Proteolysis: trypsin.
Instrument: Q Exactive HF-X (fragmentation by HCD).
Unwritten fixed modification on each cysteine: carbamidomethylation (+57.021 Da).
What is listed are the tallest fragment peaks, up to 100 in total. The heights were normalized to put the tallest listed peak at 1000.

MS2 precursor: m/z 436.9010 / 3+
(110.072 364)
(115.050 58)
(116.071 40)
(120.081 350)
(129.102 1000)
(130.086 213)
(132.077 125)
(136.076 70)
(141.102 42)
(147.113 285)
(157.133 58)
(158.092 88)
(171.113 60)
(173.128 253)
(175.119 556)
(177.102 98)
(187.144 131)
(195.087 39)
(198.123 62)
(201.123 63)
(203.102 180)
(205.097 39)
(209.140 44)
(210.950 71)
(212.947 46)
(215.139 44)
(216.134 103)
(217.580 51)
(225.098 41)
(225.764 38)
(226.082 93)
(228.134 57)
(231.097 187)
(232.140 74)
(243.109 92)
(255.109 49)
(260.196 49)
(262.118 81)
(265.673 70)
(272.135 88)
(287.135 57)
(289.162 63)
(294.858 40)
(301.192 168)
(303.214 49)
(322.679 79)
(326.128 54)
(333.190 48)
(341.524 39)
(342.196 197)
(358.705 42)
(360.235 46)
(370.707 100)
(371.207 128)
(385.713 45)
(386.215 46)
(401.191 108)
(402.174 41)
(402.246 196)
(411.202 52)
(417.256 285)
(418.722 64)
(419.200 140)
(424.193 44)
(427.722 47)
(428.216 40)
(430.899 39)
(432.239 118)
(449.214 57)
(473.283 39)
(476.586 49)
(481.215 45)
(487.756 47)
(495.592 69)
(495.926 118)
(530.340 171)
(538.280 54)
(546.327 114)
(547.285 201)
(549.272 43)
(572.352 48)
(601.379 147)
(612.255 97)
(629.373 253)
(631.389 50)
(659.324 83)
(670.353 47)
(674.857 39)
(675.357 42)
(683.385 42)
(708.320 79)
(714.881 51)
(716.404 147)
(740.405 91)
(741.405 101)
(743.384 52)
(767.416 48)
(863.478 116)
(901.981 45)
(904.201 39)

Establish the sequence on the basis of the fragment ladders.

The precursor m/z of 436.9010 at charge 3+ translates to a neutral mass of 1307.681 Da.

The y-ion series, read from the C-terminus, with a start of 19.018 (water plus a proton):
y1 147.113: +128.095 = K
y2 303.214: +156.101 = R
y3 417.256: +114.042 = N
y4 530.340: +113.084 = L/I
y5 601.379: +71.039 = A
y6 716.404: +115.025 = D
y7 863.478: +147.074 = F
How far from the last y ion to MH+? 445.21 = a gap (residues unknown)

b series, N-terminal residue first, counted from a proton (1.007):
b2 216.134: +215.127 = a gap that fits K + S (order open)
b(n) 708.320: +492.186 = a gap (residues unknown)

b 216.134 plus y 863.478 differs from the neutral mass plus two protons by 230.08 = a gap that fits E + T (order open)

From these steps alone: [gap 215.127][gap 230.08]FDALNRK. L is written for L/I.

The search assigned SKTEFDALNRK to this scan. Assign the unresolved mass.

215.127: SK, 215.127 by calculation
230.08: TE, 230.090 by calculation
Its calculated mass is 1307.683 Da, and the precursor gives 1307.681.

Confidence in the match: 99%
Peak identities: 120.081 is F immonium; 129.102 is y1-H2O; 130.086 is y1-NH3; 147.113 is y1; 198.123 is b2-H2O; 216.134 is b2; 265.673 is y4^2; 301.192 is y5^2; 303.214 is y2; 358.705 is y6^2; 417.256 is y3; 428.216 is b4-H2O; 430.899 is parent-H2O^3; 432.239 is y7^2; 487.756 is y8-H2O^2; 530.340 is y4; 538.280 is y9-H2O^2; 547.285 is y9^2; 601.379 is y5; 708.320 is b6; 716.404 is y6; 863.478 is y7